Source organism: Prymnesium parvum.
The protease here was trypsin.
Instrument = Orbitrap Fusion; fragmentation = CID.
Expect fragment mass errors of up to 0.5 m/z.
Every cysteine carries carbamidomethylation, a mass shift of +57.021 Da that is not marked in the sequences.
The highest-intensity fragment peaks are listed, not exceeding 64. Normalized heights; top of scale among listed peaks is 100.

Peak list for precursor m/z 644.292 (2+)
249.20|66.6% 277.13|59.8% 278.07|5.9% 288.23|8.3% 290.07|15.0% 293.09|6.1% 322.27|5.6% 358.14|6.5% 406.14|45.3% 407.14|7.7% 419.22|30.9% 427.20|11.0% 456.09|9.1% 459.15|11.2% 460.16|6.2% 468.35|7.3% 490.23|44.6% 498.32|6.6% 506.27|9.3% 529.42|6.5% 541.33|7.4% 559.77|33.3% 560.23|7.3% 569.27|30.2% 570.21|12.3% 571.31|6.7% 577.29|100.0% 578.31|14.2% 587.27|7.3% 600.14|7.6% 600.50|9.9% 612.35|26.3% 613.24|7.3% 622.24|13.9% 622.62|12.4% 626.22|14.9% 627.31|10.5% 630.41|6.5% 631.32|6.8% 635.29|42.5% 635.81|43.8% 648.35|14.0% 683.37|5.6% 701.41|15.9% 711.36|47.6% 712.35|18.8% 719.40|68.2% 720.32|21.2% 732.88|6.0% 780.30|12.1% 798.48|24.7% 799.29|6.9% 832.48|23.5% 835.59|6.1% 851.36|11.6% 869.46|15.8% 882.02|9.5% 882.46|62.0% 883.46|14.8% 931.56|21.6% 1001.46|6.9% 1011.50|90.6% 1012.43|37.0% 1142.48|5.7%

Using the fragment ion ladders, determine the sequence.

Precursor neutral mass is 1286.569 Da (m/z 644.292, charge state 2+).

For the y series, read from the C-terminus and start from water plus a proton (19.018):
y2 290.07: +271.05 = a mass that would fit D + R
y3 419.22: +129.15 = E
y4 490.23: +71.01 = A
y5 577.29: +87.06 = S
y6 648.35: +71.06 = A
y7 719.40: +71.05 = A
y8 882.46: +163.06 = Y
y9 1011.50: +129.04 = E
Last y ion to whole peptide (MH+): 276.08 = a mass that would fit E + F, or E + M(+15.99), or L/I + Y

Starting from a proton (1.007), the b series reads from the N-terminus:
b2 277.13: +276.12 = a mass that would fit E + F, or E + M(+15.99), or L/I + Y
b3 406.14: +129.01 = E
b4 569.27: +163.13 = Y
b6 711.36: +142.09 = a mass that would fit A + A
b7 798.48: +87.12 = S
b8 869.46: +70.98 = A
From: last b ion; to: whole peptide (MH+ - H2O); difference: 400.11 = residues left unassigned

That gives <276.12>EYAASAE<271.05>; these steps do not settle the rest.

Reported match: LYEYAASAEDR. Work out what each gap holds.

276.12 = LY (calculated 276.147)
271.05 = DR (calculated 271.128)
Total: 1286.578 Da calculated, 1286.569 Da from the precursor.

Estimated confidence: high
Annotated peaks: y5 at 577.29, y9 at 1011.50, y7 at 719.40, a2 at 249.20, y8 at 882.46, b2 at 277.13, b6 at 711.36, b3 at 406.14, y4 at 490.23, parent-H2O^2 at 635.29, y9 M+1 at 1012.43, y3 at 419.22, b4 at 569.27, a5 at 612.35, b7 at 798.48, y7 M+1 at 720.32, b6 M+1 at 712.35, y7-H2O at 701.41, b8 at 869.46, y2 at 290.07, y8 M+1 at 883.46, y5 M+1 at 578.31, y6 at 648.35, b5-H2O at 622.24, b4 M+1 at 570.21, b7-H2O at 780.30, b8-H2O at 851.36, y9^2 at 506.27, b3 M+1 at 407.14, a4 at 541.33, y5-NH3 at 560.23, b7 M+1 at 799.29, y6-NH3 at 631.32, y6-H2O at 630.41, a6 at 683.37